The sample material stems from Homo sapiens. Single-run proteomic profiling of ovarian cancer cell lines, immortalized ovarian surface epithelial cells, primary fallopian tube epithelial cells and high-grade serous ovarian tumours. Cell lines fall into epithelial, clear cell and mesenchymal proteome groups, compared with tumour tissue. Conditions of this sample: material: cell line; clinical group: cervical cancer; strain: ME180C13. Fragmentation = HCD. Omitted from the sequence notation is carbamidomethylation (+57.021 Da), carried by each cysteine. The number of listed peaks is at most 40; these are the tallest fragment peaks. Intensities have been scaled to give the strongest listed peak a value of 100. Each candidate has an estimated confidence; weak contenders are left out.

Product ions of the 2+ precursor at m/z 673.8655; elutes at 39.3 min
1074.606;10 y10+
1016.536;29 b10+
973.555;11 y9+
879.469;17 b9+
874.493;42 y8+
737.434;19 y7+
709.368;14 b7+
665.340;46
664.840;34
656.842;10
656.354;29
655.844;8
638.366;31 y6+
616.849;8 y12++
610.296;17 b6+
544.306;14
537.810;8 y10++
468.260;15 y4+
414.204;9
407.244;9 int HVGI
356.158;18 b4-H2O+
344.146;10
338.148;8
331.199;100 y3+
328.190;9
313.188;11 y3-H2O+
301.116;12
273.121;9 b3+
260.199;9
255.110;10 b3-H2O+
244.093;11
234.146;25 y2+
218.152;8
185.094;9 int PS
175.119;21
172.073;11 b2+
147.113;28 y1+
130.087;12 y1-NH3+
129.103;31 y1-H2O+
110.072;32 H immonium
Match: NGTTVHVGIHPSK
Confidence: 0.99
Lower-ranked matches: none
Chemical formula: C58H95N19O18 | Calculated mass: 1345.7102 Da | Error: +4.6 ppm | Neutral mass: 1345.716 Da | Stretches of unproven order: G8-I9